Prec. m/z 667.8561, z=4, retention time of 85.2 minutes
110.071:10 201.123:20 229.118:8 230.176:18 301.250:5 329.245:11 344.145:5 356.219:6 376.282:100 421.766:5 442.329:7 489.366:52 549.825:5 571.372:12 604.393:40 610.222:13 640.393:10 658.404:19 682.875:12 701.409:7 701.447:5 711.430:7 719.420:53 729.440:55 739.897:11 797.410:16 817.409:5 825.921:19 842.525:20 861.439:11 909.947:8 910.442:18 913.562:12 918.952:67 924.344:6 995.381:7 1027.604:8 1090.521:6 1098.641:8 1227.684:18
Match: (+229.16)-VLESAIANAEHNDGADIDDLK(+229.16)
Assignment confidence: 0.99
Other contenders: none
PTMs: a TMT 6/10/11-plex tag on the N-terminus and a TMT 6/10/11-plex tag on K21
Chemical formula: C108[13C]8H188N28[15N]2O41
Bonds covered: 20 of 20
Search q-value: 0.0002
Protein match: Large ribosomal subunit protein uL22 (rplV, P61177)
Taxon: Escherichia coli
Explained peaks:
110.071 10 Imm-H
201.123 20 int. DI-CO
229.118 8 int. DI
230.176 18 unassigned
301.250 5 a1
329.245 11 b1
344.145 5 int. DID
356.219 6 unassigned
376.282 100 y1
421.766 5 unassigned
442.329 7 b2
489.366 52 y2
549.825 5 unassigned
571.372 12 b3
604.393 40 y3
610.222 13 unassigned
640.393 10 b4-H2O
658.404 19 b4
682.875 12 b11++
701.409 7 y4-H2O
701.447 5 a5
711.430 7 b5-H2O
719.420 53 y4
729.440 55 b5
739.897 11 b12++
797.410 16 b13++
817.409 5 b14-NH3++
825.921 19 b14++
842.525 20 b6
861.439 11 b15++
909.947 8 b16-H2O++
910.442 18 b16-NH3++
913.562 12 b7
918.952 67 b16++
924.344 6 unassigned
995.381 7 unassigned
1027.604 8 b8
1090.521 6 b19++
1098.641 8 b9
1227.684 18 b10

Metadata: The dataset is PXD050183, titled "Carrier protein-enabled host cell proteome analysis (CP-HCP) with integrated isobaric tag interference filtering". Sample species: Escherichia coli. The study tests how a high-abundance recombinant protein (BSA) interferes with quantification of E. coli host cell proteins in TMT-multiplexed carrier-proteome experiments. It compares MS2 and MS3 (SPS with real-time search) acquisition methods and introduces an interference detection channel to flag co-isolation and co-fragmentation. Sample details: strain: DH5-alpha; material: cell lysate digest; medium: LB broth. The enzyme used for digestion was trypsin. Run on Orbitrap Fusion, fragmented with HCD.